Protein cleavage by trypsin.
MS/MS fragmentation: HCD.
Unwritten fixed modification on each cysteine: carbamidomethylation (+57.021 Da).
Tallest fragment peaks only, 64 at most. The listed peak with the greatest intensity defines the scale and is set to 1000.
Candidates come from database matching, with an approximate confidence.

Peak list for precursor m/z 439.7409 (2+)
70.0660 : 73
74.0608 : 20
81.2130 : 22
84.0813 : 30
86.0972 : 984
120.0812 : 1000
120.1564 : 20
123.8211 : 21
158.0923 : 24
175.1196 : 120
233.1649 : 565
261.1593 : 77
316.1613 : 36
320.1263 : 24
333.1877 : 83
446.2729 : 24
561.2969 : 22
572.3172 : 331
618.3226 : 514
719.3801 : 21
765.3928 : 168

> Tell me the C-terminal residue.
The residue is arginine (R).

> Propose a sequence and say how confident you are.
- LFGS(+27.99)IGTR 0.90

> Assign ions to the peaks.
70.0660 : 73 ?
74.0608 : 20 immonium T
81.2130 : 22 ?
84.0813 : 30 ?
86.0972 : 984 immonium L/I
120.0812 : 1000 immonium F
120.1564 : 20 ?
123.8211 : 21 ?
158.0923 : 24 y(1)-17
175.1196 : 120 y(1)
233.1649 : 565 a(2)
261.1593 : 77 b(2)
316.1613 : 36 y(3)-17
320.1263 : 24 int(FGS(+27.99))
333.1877 : 83 y(3)
446.2729 : 24 y(4)
561.2969 : 22 y(5)
572.3172 : 331 ?
618.3226 : 514 y(6)
719.3801 : 21 ?
765.3928 : 168 y(7)